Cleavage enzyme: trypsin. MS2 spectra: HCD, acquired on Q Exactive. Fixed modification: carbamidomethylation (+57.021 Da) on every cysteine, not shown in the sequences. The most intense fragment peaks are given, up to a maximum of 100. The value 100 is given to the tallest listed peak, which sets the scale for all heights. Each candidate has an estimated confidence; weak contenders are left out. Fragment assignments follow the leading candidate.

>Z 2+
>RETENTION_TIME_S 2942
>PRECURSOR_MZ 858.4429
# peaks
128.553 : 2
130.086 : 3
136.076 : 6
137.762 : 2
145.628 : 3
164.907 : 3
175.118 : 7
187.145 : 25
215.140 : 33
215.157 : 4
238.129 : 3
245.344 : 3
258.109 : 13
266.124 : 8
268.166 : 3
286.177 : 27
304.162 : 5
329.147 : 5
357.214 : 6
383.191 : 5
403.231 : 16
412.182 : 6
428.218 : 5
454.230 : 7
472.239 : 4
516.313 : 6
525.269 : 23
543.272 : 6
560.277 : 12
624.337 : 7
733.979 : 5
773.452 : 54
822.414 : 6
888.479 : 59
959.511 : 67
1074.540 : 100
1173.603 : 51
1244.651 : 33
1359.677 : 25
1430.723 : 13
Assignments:
175.118  y1 +R
304.162  y2 +E
403.231  y3 +V
516.313  y4 +I
773.452  y7 +GTV
888.479  y8 +N[Deamidated]
959.511  y9 +A
1074.540  y10 +D
1173.603  y11 +V
1244.651  y12 +A
1359.677  y13 +D
1430.723  y14 +A
215.140  b2 +TL
286.177  b3 +A
357.214  b4 +A
472.239  b5 +D
543.272  b6 +A
268.166  b3-18
454.230  b5-18
525.269  b6-18
624.337  b7-18
187.145  a2
258.109  internal AAD
329.147  internal AADA
Sequence: TLAADAVDAN[Deamidated]GTVIVER
How sure: firm, 99%
Alternatives: nothing close
Elemental formula: C72H122N20O28 | Monoisotopic mass: 1714.8737 Da | Intensity explained: 89% | Cleavages seen: 13 of 16 | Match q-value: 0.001 | Neutral mass: 1714.871 Da | Residues the ladder does not order: T1-L2, G11-V13